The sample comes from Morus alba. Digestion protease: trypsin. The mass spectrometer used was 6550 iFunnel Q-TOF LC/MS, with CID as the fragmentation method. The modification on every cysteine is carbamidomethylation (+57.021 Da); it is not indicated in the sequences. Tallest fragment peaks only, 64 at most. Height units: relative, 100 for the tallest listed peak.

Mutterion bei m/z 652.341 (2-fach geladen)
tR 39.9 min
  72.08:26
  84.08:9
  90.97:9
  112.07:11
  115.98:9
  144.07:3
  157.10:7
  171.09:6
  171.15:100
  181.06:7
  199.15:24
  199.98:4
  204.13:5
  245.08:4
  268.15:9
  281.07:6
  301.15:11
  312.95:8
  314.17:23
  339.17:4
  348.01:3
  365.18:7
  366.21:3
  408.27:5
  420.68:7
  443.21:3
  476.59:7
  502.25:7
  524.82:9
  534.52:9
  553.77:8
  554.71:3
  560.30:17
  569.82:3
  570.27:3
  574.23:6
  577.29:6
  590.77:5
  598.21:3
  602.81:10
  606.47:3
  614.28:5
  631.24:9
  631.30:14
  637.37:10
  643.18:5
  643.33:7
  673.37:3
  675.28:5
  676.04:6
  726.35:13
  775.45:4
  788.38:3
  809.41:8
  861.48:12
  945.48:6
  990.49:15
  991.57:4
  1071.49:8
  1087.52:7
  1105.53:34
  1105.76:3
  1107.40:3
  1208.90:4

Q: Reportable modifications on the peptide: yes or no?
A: No reportable modification.

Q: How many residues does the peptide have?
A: Number of residues: 12.

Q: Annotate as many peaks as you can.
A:
560.30	y5
861.48	y8
1105.53	y10
602.81	y11^2
199.15	b2
314.17	b3
443.21	b4
631.30	b6
301.15	y3-NH3
1087.52	y10-H2O
171.15	a2
643.33	parent-H2O^2
245.08	int(DE)
72.08	Imm-V
84.08	Imm-K-NH3

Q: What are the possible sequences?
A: VVDESTLEINGK, secure

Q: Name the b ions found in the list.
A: b2, b3, b4 and b6.

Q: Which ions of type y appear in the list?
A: y5, y8, y10 and y11.

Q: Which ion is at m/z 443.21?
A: It is b4 at m/z 443.21: the first 4 residues (VVDE), charge 1+.